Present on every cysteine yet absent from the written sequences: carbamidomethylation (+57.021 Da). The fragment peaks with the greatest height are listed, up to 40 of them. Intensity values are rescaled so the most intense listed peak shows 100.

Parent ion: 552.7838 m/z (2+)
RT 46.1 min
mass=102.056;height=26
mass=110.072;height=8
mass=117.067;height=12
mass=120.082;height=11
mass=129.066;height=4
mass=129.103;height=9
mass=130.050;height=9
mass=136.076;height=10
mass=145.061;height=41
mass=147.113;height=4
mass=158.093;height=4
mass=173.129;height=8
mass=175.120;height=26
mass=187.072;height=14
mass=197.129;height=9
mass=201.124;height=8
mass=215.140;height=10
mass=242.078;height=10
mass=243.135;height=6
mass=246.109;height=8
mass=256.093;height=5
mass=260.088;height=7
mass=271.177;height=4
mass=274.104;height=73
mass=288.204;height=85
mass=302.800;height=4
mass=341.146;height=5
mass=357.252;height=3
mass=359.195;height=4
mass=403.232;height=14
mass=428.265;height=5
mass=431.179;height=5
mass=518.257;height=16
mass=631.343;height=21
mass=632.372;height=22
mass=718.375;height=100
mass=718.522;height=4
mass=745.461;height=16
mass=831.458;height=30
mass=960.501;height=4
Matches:
- SGEISIDDIR (confident, 99%)
PTMs: none; Calculated monoisotopic mass: 1103.5459 Da; Explained intensity: 78%; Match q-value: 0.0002
Interpreted peaks:
  175.120 y(1) +R
  288.204 y(2) +I
  403.232 y(3) +D
  518.257 y(4) +D
  631.343 y(5) +I
  718.375 y(6) +S
  831.458 y(7) +I
  960.501 y(8) +E
  145.061 b(2) +SG
  274.104 b(3) +E
  158.093 y(1)-NH3
  271.177 y(2)-NH3
  256.093 b(3)-H2O
  117.067 a(2)
  246.109 a(3)
  173.129 int(IS-CO)
  187.072 int(GE)
  201.124 int(IS)
  215.140 int(EI-CO)
  243.135 int(EI)
  431.179 int(SIDD)
  102.056 Imm-E

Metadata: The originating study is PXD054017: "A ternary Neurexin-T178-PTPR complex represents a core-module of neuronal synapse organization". Species listed for the study: Mus musculus and Rattus norvegicus. The protease used was trypsin. Frag. method: HCD.